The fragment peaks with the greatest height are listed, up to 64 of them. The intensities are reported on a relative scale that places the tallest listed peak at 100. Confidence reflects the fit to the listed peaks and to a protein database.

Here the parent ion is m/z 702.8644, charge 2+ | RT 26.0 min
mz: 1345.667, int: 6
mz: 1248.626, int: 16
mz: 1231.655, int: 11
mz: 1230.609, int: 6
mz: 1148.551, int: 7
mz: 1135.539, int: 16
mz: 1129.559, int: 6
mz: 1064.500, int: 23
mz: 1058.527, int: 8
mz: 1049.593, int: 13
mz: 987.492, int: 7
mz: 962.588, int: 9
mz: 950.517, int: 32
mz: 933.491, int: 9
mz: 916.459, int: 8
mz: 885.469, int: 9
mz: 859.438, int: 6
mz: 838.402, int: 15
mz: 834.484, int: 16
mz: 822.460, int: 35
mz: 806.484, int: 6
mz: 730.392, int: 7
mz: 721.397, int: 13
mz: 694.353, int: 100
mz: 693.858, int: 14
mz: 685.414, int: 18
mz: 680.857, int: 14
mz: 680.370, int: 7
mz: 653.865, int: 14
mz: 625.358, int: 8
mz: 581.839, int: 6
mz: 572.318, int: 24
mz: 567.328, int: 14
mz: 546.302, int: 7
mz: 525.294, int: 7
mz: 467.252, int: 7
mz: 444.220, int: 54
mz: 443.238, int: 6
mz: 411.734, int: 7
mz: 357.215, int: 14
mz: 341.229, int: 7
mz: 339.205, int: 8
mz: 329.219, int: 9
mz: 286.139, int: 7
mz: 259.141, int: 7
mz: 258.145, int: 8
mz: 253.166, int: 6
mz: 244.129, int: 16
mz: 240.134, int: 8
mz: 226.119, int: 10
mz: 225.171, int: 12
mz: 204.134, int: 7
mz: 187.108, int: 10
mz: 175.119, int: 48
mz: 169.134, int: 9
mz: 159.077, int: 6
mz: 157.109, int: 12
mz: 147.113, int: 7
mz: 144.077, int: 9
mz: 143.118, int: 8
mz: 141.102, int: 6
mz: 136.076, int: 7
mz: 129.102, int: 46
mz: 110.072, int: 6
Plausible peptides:
1. RLAPEYE(cam)AAATR (confidence 0.60)
Precursor neutral mass: 1403.714 Da
Explained peaks: y1 (175.119) | y7 (838.402) | y9 (1064.500) | y10 (1135.539) | y11 (1248.626) | b3 (341.229) | b5 (567.328) | b6 (730.392) | b7 (916.459) | b8 (987.492) | b9 (1058.527) | b10 (1129.559) | b11 (1230.609) | y1-H2O (157.109) | y2-NH3 (259.141) | b2-NH3 (253.166) | prec-H2O(2+) (693.858) | prec-NH3(2+) (694.353) | AAT-H2O internal (226.119) | AAT internal (244.129) | Imm-Y (136.076)

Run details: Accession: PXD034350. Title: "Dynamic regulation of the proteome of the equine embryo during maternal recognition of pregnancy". This sample is of Equus caballus origin. Conditions of this sample: material: embryo (conceptus). Digestion of the proteins employed trypsin. For these measurements the instrument was Q Exactive HF and fragmentation was done by HCD.